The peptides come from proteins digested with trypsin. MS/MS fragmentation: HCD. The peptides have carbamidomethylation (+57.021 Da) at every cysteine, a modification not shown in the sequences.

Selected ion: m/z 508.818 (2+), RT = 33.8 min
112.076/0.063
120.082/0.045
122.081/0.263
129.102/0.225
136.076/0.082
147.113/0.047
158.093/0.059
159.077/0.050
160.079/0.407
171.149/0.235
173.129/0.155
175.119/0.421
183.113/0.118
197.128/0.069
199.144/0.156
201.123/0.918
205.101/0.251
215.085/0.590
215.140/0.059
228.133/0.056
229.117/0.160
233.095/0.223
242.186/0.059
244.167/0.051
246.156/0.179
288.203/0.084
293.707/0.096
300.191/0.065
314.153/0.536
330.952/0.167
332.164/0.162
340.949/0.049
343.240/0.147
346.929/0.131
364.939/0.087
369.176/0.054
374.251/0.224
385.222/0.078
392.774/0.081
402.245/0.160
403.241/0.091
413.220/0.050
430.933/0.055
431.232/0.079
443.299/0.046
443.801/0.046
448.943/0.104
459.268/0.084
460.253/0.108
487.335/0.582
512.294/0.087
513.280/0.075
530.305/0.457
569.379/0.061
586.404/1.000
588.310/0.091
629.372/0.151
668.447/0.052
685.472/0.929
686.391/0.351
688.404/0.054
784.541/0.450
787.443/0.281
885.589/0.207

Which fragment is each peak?
175.119 y1 | 246.156 y2 | 374.251 y3 | 487.335 y4 | 586.404 y5 | 293.707 y5(2+) | 685.472 y6 | 343.240 y6(2+) | 784.541 y7 | 392.774 y7(2+) | 885.589 y8 | 443.299 y8(2+) | 233.095 b2 | 332.164 b3 | 431.232 b4 | 530.305 b5 | 158.093 y1-NH3 | 569.379 y5-NH3 | 668.447 y6-NH3 | 215.085 b2-H2O | 314.153 b3-H2O | 413.220 b4-H2O | 512.294 b5-H2O | 205.101 a2 | 403.241 a4 | 171.149 int. VV-CO | 173.129 int. TV-CO | 183.113 int. TV-H2O | 199.144 int. VV | 201.123 int. TV | 242.186 int. LK | 300.191 int. TVV | 443.801 y8(2+) M+1

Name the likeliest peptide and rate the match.
MTVVVLKAR, probability 0.99

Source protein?
Synaptotagmin-11 (SYT11, Q9BT88), residues 308 to 316.

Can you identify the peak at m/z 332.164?
The ion at m/z 332.164 is b3, corresponding to the first 3 residues (MTV), charge 1+.

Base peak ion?
The ion y5 accounts for m/z 586.404: the last 5 residues (VLKAR), charge 1+.

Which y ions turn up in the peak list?
y1, y2, y3, y4, y5, y6, y7 and y8.